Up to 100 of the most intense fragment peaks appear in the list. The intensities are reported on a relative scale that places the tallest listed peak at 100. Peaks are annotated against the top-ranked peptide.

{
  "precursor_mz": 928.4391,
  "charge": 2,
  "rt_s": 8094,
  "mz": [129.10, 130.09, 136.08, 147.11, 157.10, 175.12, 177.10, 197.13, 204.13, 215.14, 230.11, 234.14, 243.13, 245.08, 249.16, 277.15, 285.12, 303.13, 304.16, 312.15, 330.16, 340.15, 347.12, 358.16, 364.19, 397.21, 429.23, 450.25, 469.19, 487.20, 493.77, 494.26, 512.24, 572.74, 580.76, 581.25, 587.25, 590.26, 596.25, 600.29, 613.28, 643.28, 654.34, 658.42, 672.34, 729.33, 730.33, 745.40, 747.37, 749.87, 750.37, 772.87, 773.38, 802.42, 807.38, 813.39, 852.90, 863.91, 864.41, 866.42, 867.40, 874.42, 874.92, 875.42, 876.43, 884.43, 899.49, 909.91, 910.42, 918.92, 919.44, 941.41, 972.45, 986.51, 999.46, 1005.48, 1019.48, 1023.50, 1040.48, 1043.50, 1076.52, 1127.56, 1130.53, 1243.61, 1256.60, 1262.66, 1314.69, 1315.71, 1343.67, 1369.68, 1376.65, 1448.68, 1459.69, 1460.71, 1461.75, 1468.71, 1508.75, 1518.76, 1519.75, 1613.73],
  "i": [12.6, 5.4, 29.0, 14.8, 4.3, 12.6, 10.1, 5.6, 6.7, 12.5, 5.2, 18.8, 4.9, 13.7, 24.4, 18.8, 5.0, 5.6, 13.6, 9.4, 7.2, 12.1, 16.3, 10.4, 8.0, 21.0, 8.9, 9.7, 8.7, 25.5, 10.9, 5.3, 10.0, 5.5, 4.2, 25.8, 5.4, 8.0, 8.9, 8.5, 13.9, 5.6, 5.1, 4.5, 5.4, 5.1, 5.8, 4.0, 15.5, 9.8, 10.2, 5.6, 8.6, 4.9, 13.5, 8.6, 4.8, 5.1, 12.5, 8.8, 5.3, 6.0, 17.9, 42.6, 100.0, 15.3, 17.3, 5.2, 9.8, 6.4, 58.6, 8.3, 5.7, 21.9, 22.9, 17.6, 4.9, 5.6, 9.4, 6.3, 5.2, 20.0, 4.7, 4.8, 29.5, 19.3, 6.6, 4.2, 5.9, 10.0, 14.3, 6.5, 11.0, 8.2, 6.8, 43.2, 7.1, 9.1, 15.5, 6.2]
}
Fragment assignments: y1 +K at 147.11, y2 +S at 234.14, y3 +Y at 397.21, y4 +D at 512.24, y5 +T at 613.28, y7 +SL at 813.39, y8 +A at 884.43, y9 +D at 999.46, y10 +K at 1127.56, y11 +E at 1256.60, y12 +I at 1369.68, y13++ +E at 749.87, y14 +D at 1613.73, y14++ at 807.38, y15++ +L at 863.91, b2 +EL at 243.13, b3 +D at 358.16, b4 +E at 487.20, b5 +I at 600.29, b6 +E at 729.33, b8 +KD at 972.45, b9 +A at 1043.50, b10 +S at 1130.53, b11 +L at 1243.61, b13 +TD at 1459.69, y1-H2O at 129.10, y1-NH3 at 130.09, y5-NH3 at 596.25, y8-H2O at 866.42, y8-NH3 at 867.40, b3-H2O at 340.15, b4-H2O at 469.19, a2 at 215.14, a3 at 330.16, p-H2O++ at 919.44, Y immonium at 136.08, y13++ 13C at 750.37
Match: ELDEIEKDASLTDYSK, probability 90%
Molecular formula: C79H126N18O33; Calculated mass: 1854.8735 Da; Error: -5.3 ppm; Share of listed intensity explained: 39%; Neutral mass: 1854.864 Da

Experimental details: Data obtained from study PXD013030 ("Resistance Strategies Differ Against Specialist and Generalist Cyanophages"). Digestion was done with trypsin. Fragmentation was carried out by HCD, with Q Exactive as the instrument.